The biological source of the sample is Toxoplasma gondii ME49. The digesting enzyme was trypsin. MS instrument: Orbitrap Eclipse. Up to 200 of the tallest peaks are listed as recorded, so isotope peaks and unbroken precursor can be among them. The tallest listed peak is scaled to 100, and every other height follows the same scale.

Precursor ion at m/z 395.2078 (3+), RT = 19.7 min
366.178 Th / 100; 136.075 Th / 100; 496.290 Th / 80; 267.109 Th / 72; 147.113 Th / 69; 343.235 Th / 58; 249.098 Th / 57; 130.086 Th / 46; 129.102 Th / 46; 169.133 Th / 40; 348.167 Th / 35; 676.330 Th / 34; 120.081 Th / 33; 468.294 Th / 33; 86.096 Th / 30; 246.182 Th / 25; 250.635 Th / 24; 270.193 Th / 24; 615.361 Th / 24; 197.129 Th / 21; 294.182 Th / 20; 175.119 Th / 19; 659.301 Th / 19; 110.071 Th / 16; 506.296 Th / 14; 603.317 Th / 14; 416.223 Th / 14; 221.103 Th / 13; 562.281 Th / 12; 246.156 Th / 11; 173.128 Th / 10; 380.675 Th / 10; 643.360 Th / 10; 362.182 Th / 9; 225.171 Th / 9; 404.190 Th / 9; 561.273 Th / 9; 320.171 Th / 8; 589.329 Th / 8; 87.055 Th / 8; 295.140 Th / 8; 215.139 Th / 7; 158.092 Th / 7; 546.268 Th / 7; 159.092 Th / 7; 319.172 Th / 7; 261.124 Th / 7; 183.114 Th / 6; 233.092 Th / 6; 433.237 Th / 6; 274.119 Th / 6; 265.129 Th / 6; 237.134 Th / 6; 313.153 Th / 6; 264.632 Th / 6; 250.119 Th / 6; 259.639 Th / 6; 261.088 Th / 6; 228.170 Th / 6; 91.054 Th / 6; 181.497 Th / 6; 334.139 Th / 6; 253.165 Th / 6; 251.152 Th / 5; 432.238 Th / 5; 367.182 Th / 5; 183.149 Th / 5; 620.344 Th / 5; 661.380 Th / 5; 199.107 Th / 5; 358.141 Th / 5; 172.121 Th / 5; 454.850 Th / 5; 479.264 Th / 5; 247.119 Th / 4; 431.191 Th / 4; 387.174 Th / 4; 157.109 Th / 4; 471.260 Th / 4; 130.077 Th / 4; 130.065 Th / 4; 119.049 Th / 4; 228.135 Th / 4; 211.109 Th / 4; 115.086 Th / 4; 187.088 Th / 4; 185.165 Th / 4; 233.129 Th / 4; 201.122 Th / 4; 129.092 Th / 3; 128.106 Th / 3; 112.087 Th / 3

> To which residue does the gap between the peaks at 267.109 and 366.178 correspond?
Gap 99.069: valine (V), residue mass 99.068.

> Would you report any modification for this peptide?
No reportable modification.

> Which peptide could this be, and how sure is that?
EHVPTNYPVK 0.99

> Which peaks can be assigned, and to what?
* 87.055 = imm N
* 110.071 = imm H
* 129.102 = y1-H2O
* 130.086 = y1-NH3
* 136.075 = imm Y
* 147.113 = y1
* 169.133 = int. VP-CO
* 172.121 = y3^2
* 197.129 = int. VP
* 199.107 = int. PT
* 228.170 = y2-H2O
* 233.129 = int. YP-CO
* 237.134 = int. HV
* 246.182 = y2
* 249.098 = b2-H2O
* 261.124 = int. YP
* 267.109 = b2
* 295.140 = int. PTN-H2O
* 313.153 = int. PTN
* 343.235 = y3
* 348.167 = b3-H2O
* 366.178 = b3
* 367.182 = b3+i
* 506.296 = y4
* 546.268 = b5-H2O
* 603.317 = y5-NH3
* 620.344 = y5

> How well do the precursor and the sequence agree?
The theoretical m/z is 395.2084, which gives an error of -1.5 ppm.

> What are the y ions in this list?
y1, y2, y3, y4 and y5.